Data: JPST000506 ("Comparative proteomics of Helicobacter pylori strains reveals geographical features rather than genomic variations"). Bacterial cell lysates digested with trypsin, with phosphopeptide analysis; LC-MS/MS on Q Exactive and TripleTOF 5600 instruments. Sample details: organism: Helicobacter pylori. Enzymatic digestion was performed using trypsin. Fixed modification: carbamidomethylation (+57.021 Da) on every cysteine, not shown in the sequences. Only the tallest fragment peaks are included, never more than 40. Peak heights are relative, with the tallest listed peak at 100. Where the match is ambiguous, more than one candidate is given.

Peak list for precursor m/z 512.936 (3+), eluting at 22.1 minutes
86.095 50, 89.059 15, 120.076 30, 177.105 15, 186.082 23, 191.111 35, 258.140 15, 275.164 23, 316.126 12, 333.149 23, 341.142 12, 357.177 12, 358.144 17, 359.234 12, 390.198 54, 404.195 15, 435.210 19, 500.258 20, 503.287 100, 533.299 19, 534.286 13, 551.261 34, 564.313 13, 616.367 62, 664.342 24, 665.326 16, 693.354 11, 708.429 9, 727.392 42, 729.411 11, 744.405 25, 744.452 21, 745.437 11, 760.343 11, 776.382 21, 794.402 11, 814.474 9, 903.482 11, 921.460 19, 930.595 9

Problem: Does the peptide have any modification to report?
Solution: No, nothing to report.

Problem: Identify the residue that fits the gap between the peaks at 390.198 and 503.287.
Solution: The distance between the peaks is 113.089, which fits the residue mass of leucine or isoleucine (L/I), 113.084.

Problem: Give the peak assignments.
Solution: y2 = 275.164, y3 = 390.198, y4 = 503.287, y5 = 616.367, y6 = 744.405, b3 = 333.149, b4 = 404.195, b5 = 551.261, b6 = 664.342, b8 = 921.460, y2-NH3 = 258.140, y6-NH3 = 727.392, b3-NH3 = 316.126, b7-NH3 = 776.382, a2 = 191.111, int(LDQ) = 357.177, Imm-L/I = 86.095

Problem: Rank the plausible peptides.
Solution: AFNAFLEQLLDQK
Reliability: 99%

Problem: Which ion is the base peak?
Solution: That's y4 at m/z 503.287, in other words the last 4 residues (LDQK), charge 1+.

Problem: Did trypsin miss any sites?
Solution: It has none.

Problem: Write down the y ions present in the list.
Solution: y2, y3, y4, y5 and y6.